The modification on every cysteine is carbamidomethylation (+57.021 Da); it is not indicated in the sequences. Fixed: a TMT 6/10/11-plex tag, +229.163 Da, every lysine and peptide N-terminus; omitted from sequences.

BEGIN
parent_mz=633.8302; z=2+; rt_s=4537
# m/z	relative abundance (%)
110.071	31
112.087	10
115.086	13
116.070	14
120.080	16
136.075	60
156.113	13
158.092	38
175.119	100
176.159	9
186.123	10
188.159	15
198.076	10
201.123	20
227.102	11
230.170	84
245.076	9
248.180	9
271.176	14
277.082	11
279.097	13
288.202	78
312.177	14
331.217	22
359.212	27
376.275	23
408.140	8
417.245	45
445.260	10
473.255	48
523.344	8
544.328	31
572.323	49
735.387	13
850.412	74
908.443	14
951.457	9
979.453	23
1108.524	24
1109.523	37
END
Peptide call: ENVYDELR (99%)
PTMs: only the fixed ones
Formula: C52[13C]4H88N13[15N]O19
Calculated monoisotopic mass: 1265.6455 Da
Explained intensity: 73%
Bonds covered: 7 of 7
Taxon: Homo sapiens
Precursor neutral mass: 1265.646 Da
Order not fixed by the main ion series: none
Annotation:
112.09	imm R-NH3
136.08	imm Y
158.09	y(1)-NH3
175.12	y(1)
230.17	tag ion
245.08	DE internal
271.18	y(2)-NH3
279.10	YD internal
288.20	y(2)
331.22	a(1)
359.21	b(1)
408.14	YDE internal
417.25	y(3)
445.26	a(2)
473.26	b(2)
544.33	a(3)
572.32	b(3)
735.39	b(4)
850.41	b(5)
908.44	y(7)
951.46	a(6)
979.45	b(6)

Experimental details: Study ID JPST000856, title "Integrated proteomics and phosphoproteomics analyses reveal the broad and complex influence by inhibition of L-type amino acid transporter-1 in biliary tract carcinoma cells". Sampled organism(s): Homo sapiens. The sample: strain: KKU-100; material: biliary tract cancer cells; extract: whole proteome. Digestion was done with trypsin. The mass spectrometer used for acquisition was Q Exactive.